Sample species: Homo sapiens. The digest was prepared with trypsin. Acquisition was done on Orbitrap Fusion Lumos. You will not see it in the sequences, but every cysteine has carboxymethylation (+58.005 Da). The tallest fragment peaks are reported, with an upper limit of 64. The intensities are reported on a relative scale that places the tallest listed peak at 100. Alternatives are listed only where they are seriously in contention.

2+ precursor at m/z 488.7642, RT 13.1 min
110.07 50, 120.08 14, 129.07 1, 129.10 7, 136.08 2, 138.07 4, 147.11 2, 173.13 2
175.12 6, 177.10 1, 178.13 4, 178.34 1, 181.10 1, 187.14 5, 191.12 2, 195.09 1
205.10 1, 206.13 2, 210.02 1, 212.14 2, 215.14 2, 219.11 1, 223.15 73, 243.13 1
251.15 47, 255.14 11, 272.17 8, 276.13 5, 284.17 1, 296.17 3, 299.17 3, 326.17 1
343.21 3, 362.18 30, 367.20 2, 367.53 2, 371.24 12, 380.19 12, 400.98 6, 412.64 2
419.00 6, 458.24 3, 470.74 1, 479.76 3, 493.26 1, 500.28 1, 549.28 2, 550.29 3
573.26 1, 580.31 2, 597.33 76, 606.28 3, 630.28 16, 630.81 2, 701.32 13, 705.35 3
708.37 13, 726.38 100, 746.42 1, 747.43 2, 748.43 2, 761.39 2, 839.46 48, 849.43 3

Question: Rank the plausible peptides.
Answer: HIEPEVPR (secure, 99%)

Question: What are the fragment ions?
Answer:
Imm-H	110.07
y1	175.12
int. IE-CO	215.14
a2	223.15
int. IE	243.13
b2	251.15
y2-NH3	255.14
y2	272.17
y5(2+)	299.17
int. PEV	326.17
b3-H2O	362.18
y3	371.24
b3	380.19
precursor-H2O(2+)	479.76
y4	500.28
y5-NH3	580.31
y5	597.33
b5	606.28
b6	705.35
y6-H2O	708.37
y6	726.38
y7	839.46